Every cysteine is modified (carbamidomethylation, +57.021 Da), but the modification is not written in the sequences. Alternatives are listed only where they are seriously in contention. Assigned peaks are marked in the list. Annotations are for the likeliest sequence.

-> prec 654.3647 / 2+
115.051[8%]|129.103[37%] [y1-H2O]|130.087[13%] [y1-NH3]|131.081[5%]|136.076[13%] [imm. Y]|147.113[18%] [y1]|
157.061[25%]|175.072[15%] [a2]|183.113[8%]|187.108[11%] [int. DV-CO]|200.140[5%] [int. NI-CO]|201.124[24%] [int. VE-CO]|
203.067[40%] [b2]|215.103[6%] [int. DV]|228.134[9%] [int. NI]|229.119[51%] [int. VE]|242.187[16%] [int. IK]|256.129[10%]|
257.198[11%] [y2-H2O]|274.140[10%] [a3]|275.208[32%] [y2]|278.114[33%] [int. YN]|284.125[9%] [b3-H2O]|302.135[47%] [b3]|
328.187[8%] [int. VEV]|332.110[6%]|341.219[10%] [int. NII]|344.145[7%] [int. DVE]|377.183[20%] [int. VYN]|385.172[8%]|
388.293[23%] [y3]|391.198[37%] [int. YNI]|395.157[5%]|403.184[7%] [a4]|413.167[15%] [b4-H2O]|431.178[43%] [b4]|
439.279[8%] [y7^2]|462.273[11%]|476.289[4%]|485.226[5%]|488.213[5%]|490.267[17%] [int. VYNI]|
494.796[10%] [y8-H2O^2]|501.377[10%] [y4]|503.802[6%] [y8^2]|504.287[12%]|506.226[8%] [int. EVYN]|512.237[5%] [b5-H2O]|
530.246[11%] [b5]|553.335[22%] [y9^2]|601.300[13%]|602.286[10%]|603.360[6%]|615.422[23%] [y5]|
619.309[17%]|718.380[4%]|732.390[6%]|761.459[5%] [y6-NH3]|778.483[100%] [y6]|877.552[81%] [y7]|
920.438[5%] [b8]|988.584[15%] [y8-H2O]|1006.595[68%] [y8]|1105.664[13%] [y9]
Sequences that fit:
1. SDVEVYNIIKK (0.99)
Modified residues: none
Monoisotopic mass: 1306.7133 Da
Explained intensity: 85%
Bond coverage: 9 of 10
Protein: Serine hydroxymethyltransferase, cytosolic (SHMT1, P34896)
Taxon: Homo sapiens
Observed mass: 1306.715 Da
Residues the ladder does not order: S1-D2

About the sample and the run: The biological material was derived from Homo sapiens. Fragmentation method: HCD.